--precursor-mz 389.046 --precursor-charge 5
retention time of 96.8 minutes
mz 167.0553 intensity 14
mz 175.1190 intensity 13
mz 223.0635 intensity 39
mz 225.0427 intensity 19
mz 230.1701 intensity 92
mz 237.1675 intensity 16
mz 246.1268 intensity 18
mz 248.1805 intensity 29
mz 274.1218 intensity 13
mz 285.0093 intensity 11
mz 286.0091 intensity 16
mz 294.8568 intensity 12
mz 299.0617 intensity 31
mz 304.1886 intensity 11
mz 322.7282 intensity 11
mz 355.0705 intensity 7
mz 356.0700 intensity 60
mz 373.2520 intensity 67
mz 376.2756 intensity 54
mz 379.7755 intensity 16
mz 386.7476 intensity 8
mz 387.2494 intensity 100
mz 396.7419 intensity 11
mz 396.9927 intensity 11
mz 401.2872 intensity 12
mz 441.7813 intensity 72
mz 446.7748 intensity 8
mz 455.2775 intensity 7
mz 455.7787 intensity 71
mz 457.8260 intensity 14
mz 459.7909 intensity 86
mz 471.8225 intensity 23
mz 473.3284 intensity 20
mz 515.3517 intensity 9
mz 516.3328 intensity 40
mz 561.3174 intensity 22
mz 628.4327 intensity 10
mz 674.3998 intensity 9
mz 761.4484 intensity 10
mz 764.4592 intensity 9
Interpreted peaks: 230.17 = whole tag | 304.19 = b4(3+) | 322.73 = b2(2+) | 376.28 = y1 | 379.78 = y4(2+) | 387.25 = b3(2+) | 446.77 = b4-H2O(2+) | 455.78 = b4(2+) | 459.79 = y5(2+) | 515.35 = y2-NH3 | 516.33 = y6(2+) | 628.43 = y3-NH3
Likeliest peptide: [TMT6plex]-K[TMT6plex]GEHIC[Carbamidomethyl]LIRK[TMT6plex]
Reliability: confident
Modified residues: a TMT 6/10/11-plex tag on the N-terminus, a TMT 6/10/11-plex tag on K1, carbamidomethylation on C6 and a TMT 6/10/11-plex tag on K10
Chemical formula: C78[13C]12H156N21[15N]3O20S
Cleavages seen: 6 of 9
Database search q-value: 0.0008
Source protein: Vinexin (SORBS3, O60504)
Position in protein: 477-486
Organism: Homo sapiens
Precursor neutral mass: 1940.194 Da
Order taken from the database: K1-G2, L7-R9

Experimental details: This one is from Homo sapiens. Sample conditions: material: lung tissue; clinical group: never-smoker lung adenocarcinoma without EGFR or ALK alteration; extract: tryptic peptides, high-pH reversed-phase fraction, global proteome; fraction: 23. Proteins were proteolysed with trypsin. Recorded with HCD fragmentation (instrument: Q Exactive).